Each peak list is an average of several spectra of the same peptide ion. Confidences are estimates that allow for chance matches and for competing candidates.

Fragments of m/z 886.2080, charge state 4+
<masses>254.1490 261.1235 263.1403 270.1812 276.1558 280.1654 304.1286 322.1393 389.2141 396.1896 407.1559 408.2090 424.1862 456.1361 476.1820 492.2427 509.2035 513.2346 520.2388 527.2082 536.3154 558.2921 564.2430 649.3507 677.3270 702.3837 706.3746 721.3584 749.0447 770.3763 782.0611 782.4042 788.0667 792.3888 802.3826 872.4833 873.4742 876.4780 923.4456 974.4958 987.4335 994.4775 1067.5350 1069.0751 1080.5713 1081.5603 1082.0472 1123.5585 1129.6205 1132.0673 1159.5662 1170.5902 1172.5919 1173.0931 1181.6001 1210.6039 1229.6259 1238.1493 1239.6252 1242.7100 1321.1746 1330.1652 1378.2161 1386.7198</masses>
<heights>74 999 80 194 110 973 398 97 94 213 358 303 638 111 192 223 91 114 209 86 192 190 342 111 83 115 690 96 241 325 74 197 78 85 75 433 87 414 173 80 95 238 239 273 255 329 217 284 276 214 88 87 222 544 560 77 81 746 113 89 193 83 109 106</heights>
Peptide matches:
  VISHVEEEAKIDDAEVHFLTVIPSLPYYASLG: 90%
Modified residues: none; Calculated mass: 3540.8028 Da; Source protein: Universal stress protein F (uspF, P37903); Organism: Escherichia coli
Peak annotations: 276.16 y3, 770.38 y7, 1067.54 y10, 1210.60 y22^2, 536.32 b5, 923.45 b8, 994.48 b9, 1081.56 b19^2, 721.36 b19^3, 1132.07 b20^2, 1181.60 b21^2, 788.07 b21^3, 1238.15 b22^2, 1330.17 b24^2, 1386.72 b25^2, 492.24 y5-18, 1123.56 b20-17^2, 1172.59 b21-18^2, 1173.09 b21-17^2, 1229.63 b22-17^2, 1321.17 b24-18^2, 1378.22 b25-17^2, 304.13 int YAS-18, 322.14 int YAS, 424.19 int PYY, 558.29 int PSLPY, 1082.05 b19^2 isotope

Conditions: The origin of the sample is Escherichia coli. Frag. method: HCD.